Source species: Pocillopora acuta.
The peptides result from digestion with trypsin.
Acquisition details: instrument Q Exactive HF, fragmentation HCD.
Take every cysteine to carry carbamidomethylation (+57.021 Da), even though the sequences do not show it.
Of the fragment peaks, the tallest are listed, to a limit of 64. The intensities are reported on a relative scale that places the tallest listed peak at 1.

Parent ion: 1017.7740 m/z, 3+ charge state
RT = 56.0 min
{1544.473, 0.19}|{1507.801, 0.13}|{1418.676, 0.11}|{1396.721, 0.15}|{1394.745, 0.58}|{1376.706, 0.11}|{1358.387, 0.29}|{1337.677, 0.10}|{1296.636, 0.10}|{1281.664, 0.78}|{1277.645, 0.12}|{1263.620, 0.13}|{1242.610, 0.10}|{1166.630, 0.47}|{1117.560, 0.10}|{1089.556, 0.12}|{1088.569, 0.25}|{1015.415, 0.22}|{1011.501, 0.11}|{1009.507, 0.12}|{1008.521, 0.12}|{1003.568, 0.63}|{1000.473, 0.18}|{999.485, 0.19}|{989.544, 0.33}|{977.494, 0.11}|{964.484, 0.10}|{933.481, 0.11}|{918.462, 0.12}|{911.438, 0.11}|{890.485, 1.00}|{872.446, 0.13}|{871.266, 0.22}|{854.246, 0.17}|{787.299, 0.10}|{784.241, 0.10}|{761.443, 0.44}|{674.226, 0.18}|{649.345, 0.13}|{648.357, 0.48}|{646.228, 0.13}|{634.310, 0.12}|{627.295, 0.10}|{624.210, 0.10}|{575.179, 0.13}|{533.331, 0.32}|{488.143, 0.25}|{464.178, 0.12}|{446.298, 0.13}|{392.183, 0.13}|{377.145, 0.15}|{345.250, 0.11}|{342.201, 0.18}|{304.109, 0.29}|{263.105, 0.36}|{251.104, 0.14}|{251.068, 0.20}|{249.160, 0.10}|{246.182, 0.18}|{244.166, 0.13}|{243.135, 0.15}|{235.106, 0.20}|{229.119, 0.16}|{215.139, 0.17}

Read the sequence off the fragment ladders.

With a charge of 3+, the precursor at m/z 1017.7740 amounts to 3050.300 Da as a neutral molecule.

y-ion ladder, read starting at the C-terminus, from H2O plus a proton (19.018):
y2 246.182: +227.164 = a gap that may be K + V (this step gives no order)
y3 345.250: +99.068 = V
y4 446.298: +101.048 = T
y5 533.331: +87.033 = S
y6 648.357: +115.026 = D
y7 761.443: +113.086 = L/I
y8 890.485: +129.042 = E
y9 1003.568: +113.083 = L/I
y10 1166.630: +163.062 = Y
y11 1281.664: +115.034 = D
y12 1394.745: +113.081 = L/I
Subtract the last y ion from the whole peptide (MH+): 1656.56 = a gap (residues unknown)

With a proton (1.007) as the starting point, the b ladder from the N-terminus reads:
b2 263.105: +262.098 = a gap that may be D + F, or M + M (this step gives no order)
b3 377.145: +114.040 = N
b4 464.178: +87.033 = S
b5 624.210: +160.032 = C(+57.02)
b6 784.241: +160.031 = C(+57.02)
b7 871.266: +87.025 = S

Between the cleavages of b 871.266 and y 1394.745, by the precursor mass: 786.30 = a gap (residues unknown)

Partial sequence: (262.098 Da)NSCCS(786.30 Da)LDYLELDSTV(227.164 Da). I and L are not distinguished.

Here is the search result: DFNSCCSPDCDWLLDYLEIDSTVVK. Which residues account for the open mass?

DF accounts for the 262.098 gap (calc. 262.095).
PDC(cam)DWL accounts for the 786.30 gap (calc. 786.301).
VK accounts for the 227.164 gap (calc. 227.163).
The peptide's calculated mass is 3050.298 Da.

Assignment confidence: 0.99
Identified fragments: 215.139 y4-NH3²⁺, 229.119 internal LD, 235.106 a2, 243.135 internal LE, 246.182 y2, 263.105 b2, 342.201 internal LLD, 345.250 y3, 377.145 b3, 392.183 internal LDY, 446.298 y4, 464.178 b4, 488.143 internal PDCD, 533.331 y5, 624.210 b5, 648.357 y6, 674.226 internal PDCDW, 761.443 y7, 784.241 b6, 854.246 b7-NH3, 871.266 b7, 890.485 y8, 1003.568 y9, 1166.630 y10, 1281.664 y11, 1394.745 y12